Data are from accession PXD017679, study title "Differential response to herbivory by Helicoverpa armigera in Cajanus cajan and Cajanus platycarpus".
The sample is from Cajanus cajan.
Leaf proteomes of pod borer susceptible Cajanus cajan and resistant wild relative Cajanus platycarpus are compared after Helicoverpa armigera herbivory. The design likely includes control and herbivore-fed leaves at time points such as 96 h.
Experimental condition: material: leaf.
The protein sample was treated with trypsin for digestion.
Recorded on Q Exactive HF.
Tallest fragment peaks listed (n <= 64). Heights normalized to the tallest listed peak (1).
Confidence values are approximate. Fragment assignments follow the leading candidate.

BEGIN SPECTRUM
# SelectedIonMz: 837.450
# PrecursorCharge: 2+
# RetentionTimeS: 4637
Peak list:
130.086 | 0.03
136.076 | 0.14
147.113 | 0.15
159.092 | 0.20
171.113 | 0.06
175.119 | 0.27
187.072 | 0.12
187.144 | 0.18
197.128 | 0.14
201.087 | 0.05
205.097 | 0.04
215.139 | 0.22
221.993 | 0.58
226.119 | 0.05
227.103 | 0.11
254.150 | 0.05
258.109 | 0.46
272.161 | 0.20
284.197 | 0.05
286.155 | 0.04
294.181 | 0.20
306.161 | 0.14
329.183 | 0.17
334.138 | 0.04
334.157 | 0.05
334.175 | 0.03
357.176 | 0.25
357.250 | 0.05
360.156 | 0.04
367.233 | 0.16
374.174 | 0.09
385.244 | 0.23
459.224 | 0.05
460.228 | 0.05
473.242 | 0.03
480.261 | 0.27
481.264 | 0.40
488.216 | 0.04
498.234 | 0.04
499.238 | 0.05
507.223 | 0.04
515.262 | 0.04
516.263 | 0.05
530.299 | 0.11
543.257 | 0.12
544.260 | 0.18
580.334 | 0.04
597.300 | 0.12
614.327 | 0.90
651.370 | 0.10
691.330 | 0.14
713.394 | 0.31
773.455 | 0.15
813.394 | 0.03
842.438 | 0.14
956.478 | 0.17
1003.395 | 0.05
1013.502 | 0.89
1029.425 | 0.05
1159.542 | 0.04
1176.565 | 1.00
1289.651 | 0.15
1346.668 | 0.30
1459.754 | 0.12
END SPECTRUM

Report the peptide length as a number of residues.
Peptide length = 16 residues.

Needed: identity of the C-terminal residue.
Arginine, written R.

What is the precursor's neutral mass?
1672.885 Da, i.e. (m/z − 1.00728) × 2.

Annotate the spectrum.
{"136.08": "imm(Y)", "171.11": "IG internal", "175.12": "y1", "187.14": "a2", "197.13": "b2-H2O", "215.14": "b2", "226.12": "PAG internal", "254.15": "TIG-H2O internal", "272.16": "TIG internal", "284.20": "IGL internal", "334.18": "GLY internal", "357.25": "a4", "367.23": "b4-H2O", "385.24": "b4", "597.30": "y6-NH3", "614.33": "y6", "713.39": "y7", "842.44": "y8", "956.48": "y9", "1013.50": "y10", "1159.54": "y11-NH3", "1176.57": "y11", "1289.65": "y12", "1346.67": "y13", "1459.75": "y14"}

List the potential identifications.
ITIGLYGNEVPAGVDR 0.99